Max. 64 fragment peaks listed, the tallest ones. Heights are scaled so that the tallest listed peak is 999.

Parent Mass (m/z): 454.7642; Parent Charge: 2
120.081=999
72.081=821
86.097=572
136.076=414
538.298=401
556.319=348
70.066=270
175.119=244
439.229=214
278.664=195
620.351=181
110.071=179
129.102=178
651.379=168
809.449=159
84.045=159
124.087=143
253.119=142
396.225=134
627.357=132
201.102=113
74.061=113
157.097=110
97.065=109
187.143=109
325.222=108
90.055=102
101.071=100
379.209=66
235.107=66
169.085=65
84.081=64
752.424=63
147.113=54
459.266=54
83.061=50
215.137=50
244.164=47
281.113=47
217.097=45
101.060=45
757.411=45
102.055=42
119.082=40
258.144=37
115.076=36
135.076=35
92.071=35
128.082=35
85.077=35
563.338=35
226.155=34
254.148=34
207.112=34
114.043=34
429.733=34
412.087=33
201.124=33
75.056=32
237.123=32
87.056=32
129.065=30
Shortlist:
1. VGTLVTYR (99%)
Modifications: none; Monoisotopic mass: 907.5127 Da; Cleavages seen: 6 of 7; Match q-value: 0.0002; Species: Chlamydomonas reinhardtii; Measured neutral mass: 907.514 Da; Residues whose order the peaks leave open: T6-Y7
Peaks accounted for:
120.081=999 "unassigned"
72.081=821 "imm(V)"
86.097=572 "imm(L/I)"
136.076=414 "imm(Y)"
538.298=401 "y4"
556.319=348 "unassigned"
70.066=270 "unassigned"
175.119=244 "y1"
439.229=214 "y3"
278.664=195 "unassigned"
620.351=181 "unassigned"
110.071=179 "unassigned"
129.102=178 "a2"
651.379=168 "y5"
809.449=159 "y7"
84.045=159 "unassigned"
124.087=143 "unassigned"
253.119=142 "unassigned"
396.225=134 "y7-H2O++"
627.357=132 "unassigned"
201.102=113 "unassigned"
74.061=113 "imm(T)"
157.097=110 "b2"
97.065=109 "unassigned"
187.143=109 "TL-CO internal"
325.222=108 "unassigned"
90.055=102 "unassigned"
101.071=100 "unassigned"
379.209=66 "unassigned"
235.107=66 "unassigned"
169.085=65 "unassigned"
84.081=64 "unassigned"
752.424=63 "y6"
147.113=54 "unassigned"
459.266=54 "unassigned"
83.061=50 "unassigned"
215.137=50 "TL internal"
244.164=47 "unassigned"
281.113=47 "unassigned"
217.097=45 "unassigned"
101.060=45 "unassigned"
757.411=45 "unassigned"
102.055=42 "unassigned"
119.082=40 "unassigned"
258.144=37 "b3"
115.076=36 "unassigned"
135.076=35 "unassigned"
92.071=35 "unassigned"
128.082=35 "unassigned"
85.077=35 "unassigned"
563.338=35 "unassigned"
226.155=34 "unassigned"
254.148=34 "unassigned"
207.112=34 "unassigned"
114.043=34 "unassigned"
429.733=34 "unassigned"
412.087=33 "unassigned"
201.124=33 "VT internal"
75.056=32 "unassigned"
237.123=32 "unassigned"
87.056=32 "unassigned"
129.065=30 "unassigned"

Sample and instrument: Sample: Chlamydomonas reinhardtii. Experimental condition: material: soluble secretome of mating gametes; extract: SDS-PAGE gel slice, tryptic digest. Digestion protease: trypsin. Mass spectrometer used: Orbitrap Fusion.